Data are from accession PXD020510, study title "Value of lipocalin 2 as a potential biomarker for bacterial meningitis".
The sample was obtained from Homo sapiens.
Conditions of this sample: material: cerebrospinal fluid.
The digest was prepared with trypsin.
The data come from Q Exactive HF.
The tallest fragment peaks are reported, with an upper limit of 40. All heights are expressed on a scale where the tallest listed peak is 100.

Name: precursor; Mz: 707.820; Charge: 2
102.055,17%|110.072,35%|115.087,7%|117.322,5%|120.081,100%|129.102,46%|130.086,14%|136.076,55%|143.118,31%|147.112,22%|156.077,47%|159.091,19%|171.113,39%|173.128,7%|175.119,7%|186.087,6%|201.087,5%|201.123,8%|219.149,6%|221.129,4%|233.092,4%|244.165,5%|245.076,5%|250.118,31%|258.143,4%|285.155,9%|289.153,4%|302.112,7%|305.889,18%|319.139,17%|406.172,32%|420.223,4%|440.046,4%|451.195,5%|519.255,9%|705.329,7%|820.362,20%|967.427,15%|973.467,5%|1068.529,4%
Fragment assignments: y1 at 156.077; y2 at 319.139; y3 at 406.172; y4 at 519.255; y5 at 705.329; y6 at 820.362; y7 at 967.427; b2 at 171.113; b3 at 285.155; a2 at 143.118; internal IS-CO at 173.128; internal AN at 186.087; internal IS at 201.123; internal DW at 302.112; immonium H at 110.072; immonium F at 120.081; immonium Y at 136.076; immonium W at 159.091
Proposed sequence: VANYFDWISYH (secure)
Modifications: none
Molecular formula: C69H87N15O18
Share of listed intensity explained: 67%
Bonds covered: 9 of 10
Protein match: Complement factor I (CFI, P05156)
Organism: Homo sapiens
Residues whose order the peaks leave open: V1-A2